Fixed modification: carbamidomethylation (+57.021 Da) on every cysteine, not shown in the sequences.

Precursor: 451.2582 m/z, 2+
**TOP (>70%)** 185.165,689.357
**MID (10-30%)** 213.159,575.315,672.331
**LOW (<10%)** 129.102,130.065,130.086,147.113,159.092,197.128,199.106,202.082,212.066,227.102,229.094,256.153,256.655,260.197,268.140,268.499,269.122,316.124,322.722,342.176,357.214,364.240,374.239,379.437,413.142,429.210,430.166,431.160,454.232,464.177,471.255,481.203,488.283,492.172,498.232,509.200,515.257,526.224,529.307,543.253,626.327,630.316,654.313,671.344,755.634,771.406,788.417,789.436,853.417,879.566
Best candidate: LVNSNNLK
Posterior probability: 99%
Error: -1.1 ppm | Intensity explained: 76% | Species: Homo sapiens | Measured neutral mass: 900.502 Da
Explained peaks: 147.113 (y1) | 260.197 (y2) | 374.239 (y3) | 488.283 (y4) | 575.315 (y5) | 689.357 (y6) | 213.159 (b2) | 129.102 (y1-H2O) | 130.086 (y1-NH3) | 357.214 (y3-NH3) | 471.255 (y4-NH3) | 671.344 (y6-H2O) | 672.331 (y6-NH3) | 771.406 (y7-NH3) | 185.165 (a2) | 202.082 (NS internal) | 229.094 (NN internal) | 316.124 (NSN internal) | 342.176 (NNL internal) | 429.210 (SNNL internal) | 430.166 (NSNN internal)

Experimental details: The specimen is from Homo sapiens. Tandem mass spectra were obtained by HCD.